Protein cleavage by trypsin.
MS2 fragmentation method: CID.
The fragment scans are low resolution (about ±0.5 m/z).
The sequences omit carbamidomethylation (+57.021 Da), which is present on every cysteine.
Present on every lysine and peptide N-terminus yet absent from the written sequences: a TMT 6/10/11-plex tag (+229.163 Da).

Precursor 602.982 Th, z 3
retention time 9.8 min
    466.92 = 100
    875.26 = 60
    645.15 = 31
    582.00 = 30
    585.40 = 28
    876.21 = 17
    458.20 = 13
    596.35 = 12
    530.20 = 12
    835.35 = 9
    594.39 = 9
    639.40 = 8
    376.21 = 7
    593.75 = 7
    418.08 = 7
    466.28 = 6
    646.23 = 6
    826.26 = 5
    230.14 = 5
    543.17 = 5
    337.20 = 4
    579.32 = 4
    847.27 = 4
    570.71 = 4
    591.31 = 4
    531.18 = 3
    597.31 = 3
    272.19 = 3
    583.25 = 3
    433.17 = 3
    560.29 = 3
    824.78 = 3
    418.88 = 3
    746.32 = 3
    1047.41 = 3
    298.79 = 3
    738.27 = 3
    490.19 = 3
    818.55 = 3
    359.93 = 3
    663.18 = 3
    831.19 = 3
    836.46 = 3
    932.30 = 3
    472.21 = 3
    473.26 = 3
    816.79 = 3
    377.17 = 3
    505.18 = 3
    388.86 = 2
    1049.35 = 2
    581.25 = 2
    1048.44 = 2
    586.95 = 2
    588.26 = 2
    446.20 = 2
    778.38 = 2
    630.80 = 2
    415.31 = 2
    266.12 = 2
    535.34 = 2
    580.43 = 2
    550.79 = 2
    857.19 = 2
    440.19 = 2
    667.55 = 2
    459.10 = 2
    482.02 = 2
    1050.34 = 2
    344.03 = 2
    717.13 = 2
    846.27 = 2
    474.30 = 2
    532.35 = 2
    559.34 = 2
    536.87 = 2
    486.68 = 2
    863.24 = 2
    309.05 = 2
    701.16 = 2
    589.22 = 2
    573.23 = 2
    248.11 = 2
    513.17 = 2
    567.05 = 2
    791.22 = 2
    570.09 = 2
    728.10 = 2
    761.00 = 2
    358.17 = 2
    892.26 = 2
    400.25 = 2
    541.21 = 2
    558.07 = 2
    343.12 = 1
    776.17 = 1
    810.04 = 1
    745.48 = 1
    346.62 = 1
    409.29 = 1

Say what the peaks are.
y(5) at 596.35 | y(7) +AA at 738.27 | y(8) +P at 835.35 | y(9)++ +P at 466.92 | y(11)++ +TE at 582.00 | y(12)++ +D at 639.40 | b(4) at 530.20 | b(5) +D at 645.15 | b(6) +T at 746.32 | b(7) +E at 875.26 | b(15)++ at 816.79 | y(9)-NH3++ or y(9)-H2O++ at 458.20 | y(5) iso1 at 597.31 | b(5) iso1 at 646.23 | y(8) iso1 at 836.46 | b(7) iso1 at 876.21

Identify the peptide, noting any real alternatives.
GAGDDTEPPAAPARPR - 99%

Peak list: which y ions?
y5, y7, y8, y9, y11 and y12.

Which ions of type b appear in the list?
b4, b5, b6, b7 and b15.

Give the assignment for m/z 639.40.
For m/z 639.40, the assignment is y(12)++: the last 12 residues (DTEPPAAPARPR), charge 2+.

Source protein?
Voltage-dependent calcium channel beta subunit-associated regulatory protein (CBARP, Q8N350), residues 512 to 527.